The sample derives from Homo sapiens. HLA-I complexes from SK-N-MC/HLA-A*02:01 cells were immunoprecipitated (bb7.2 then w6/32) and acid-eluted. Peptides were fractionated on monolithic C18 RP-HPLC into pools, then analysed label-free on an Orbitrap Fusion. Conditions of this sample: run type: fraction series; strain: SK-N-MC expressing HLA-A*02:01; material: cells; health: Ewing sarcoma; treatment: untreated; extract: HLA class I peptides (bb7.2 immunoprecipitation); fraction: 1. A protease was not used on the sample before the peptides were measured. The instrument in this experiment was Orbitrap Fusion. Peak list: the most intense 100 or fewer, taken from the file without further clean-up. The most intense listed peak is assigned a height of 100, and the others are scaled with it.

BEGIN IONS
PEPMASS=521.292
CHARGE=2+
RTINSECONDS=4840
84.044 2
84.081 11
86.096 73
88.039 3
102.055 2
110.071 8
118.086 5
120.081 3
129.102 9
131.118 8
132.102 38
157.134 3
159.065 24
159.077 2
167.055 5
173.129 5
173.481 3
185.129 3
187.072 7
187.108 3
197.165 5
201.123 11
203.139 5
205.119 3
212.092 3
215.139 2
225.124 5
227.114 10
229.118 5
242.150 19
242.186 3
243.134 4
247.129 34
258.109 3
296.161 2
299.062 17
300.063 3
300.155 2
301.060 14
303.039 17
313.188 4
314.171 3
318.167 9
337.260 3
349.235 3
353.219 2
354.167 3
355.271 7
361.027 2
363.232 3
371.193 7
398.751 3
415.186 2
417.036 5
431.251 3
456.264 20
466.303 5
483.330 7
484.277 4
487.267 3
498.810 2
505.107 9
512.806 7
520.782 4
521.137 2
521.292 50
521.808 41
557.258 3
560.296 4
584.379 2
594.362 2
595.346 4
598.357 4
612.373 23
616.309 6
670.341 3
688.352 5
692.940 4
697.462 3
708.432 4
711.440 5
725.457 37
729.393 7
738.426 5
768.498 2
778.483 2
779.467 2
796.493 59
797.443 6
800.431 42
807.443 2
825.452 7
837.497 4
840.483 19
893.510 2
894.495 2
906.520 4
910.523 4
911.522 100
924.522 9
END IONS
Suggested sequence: LQALEFLHA
Posterior probability: 99%
PTMs: none; Calculated monoisotopic mass: 1040.5655 Da; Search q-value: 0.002; From protein: Serine/threonine-protein kinase PAK 2 (PAK2, Q13177); Taxon: Homo sapiens; Neutral mass: 1040.569 Da; Order taken from the database: L1-Q2, F6-L7, H8-A9
Ion assignments: 84.044 -> imm E-H2O; 86.096 -> imm L/I; 102.055 -> imm E; 110.071 -> imm H; 120.081 -> imm F; 225.124 -> b2-NH3; 227.114 -> y2; 242.150 -> b2; 296.161 -> b3-NH3; 313.188 -> b3; 314.171 -> ALE internal; 487.267 -> y4; 521.292 -> parent^2+; 616.309 -> y5; 729.393 -> y6; 800.431 -> y7
Further peaks fit a co-eluting peptide: KLLQEIADL (2+, m/z 521.81): 132.102 -> y1; 242.186 -> b2; 247.129 -> y2; 318.167 -> y3; 355.271 -> b3; 431.251 -> y4; 483.330 -> b4; 560.296 -> y5; 612.373 -> b5; 688.352 -> y6; 725.457 -> b6; 796.493 -> b7; 911.522 -> b8